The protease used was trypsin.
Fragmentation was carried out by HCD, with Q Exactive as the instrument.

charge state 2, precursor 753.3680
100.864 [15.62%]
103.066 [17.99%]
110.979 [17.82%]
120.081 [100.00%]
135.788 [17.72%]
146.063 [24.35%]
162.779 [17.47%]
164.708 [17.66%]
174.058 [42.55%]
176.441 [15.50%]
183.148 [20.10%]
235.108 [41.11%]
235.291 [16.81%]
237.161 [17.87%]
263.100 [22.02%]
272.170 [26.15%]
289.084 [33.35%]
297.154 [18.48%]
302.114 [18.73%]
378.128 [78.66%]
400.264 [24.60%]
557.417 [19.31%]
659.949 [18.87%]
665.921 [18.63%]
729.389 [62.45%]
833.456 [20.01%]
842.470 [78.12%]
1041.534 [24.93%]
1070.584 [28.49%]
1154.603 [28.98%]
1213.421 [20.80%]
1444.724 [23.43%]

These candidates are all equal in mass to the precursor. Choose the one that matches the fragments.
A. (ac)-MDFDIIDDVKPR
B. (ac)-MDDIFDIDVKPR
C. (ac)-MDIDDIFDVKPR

A. Number of matched b and y ions: 7 for A, 5 for B and 4 for C.

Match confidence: 99%
Assignments: 120.08 -> imm(F), 378.13 -> int. DFD, 842.47 -> y7, 729.39 -> y6, 174.06 -> b1, 235.11 -> int. DF-CO, 289.08 -> b2, 1070.58 -> y9, 272.17 -> y2, 400.26 -> y3, 146.06 -> a1, 263.10 -> int. DF